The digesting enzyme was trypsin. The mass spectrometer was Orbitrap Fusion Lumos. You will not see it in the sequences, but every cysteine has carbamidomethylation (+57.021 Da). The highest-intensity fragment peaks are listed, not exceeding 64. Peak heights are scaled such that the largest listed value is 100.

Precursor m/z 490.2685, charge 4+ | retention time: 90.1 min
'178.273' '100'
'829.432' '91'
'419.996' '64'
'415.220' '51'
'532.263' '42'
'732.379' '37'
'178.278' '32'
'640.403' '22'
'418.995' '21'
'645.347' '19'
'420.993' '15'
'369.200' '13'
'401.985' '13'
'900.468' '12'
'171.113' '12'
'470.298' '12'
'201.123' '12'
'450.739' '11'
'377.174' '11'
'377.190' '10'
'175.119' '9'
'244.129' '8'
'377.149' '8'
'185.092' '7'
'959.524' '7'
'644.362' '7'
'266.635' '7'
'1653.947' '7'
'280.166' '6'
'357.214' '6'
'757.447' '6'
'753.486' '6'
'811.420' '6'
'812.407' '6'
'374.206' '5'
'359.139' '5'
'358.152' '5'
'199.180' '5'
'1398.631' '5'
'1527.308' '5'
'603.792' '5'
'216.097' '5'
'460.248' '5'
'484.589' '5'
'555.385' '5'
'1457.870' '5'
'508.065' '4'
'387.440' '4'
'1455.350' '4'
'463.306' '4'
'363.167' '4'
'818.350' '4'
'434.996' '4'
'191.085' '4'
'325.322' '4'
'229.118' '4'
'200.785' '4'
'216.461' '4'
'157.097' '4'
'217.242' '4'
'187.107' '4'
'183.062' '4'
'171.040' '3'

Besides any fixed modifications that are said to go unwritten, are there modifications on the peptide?
None.

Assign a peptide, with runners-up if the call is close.
GIIDKIISSMAPSIYGHR
Estimated confidence: very strong

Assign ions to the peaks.
829.432 (y7); 415.220 (y7 2+); 532.263 (y4); 732.379 (y6); 640.403 (b6); 645.347 (y5); 369.200 (y3); 900.468 (y8); 171.113 (b2); 470.298 (internal IIDK); 201.123 (internal IS); 450.739 (y8 2+); 175.119 (y1); 244.129 (internal DK); 377.149 (internal SSMA); 185.092 (internal PS); 266.635 (y4 2+); 357.214 (internal IDK); 753.486 (b7); 811.420 (y7-H2O); 812.407 (y7-NH3); 358.152 (internal YGH); 229.118 (internal ID); 157.097 (internal PS-CO)

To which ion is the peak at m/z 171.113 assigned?
The m/z 171.113 peak is b2, meaning the first 2 residues (GI), charge 1+.